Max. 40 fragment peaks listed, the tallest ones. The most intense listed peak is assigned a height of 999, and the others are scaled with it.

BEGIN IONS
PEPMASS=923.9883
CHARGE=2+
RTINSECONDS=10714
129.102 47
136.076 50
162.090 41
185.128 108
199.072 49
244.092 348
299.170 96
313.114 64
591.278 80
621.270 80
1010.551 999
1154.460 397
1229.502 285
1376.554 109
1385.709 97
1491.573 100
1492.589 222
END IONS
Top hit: LANYEFVPPNIEAELK
Estimated confidence: 90%
Other possibilities: -
Modifications: none; Formula: C86H131N19O26; Monoisotopic mass: 1845.9513 Da; Error: +5.8 ppm; Share of listed intensity explained: 44%; Bond coverage: 4 of 15; Protein: Elongation factor G, mitochondrial (THAPSDRAFT_25629, B8CET1); Residues: 765-780; Precursor neutral mass: 1845.962 Da; Order not fixed by the main ion series: L1-A2, Y4-E5, F6-V7, P8-K16
Annotation: y(9) at 1010.551 | b(2) at 185.128 | b(3) at 299.170 | b(5) at 591.278 | imm. Y at 136.076 | y(1)-H2O at 129.102

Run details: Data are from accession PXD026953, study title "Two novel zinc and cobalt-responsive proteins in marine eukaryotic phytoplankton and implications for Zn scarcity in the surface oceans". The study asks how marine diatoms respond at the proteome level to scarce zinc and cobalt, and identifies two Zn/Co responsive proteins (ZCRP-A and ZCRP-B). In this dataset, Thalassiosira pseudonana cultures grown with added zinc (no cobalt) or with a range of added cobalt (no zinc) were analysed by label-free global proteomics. Peptides were generated by digestion with trypsin. The measurements were made on Q Exactive.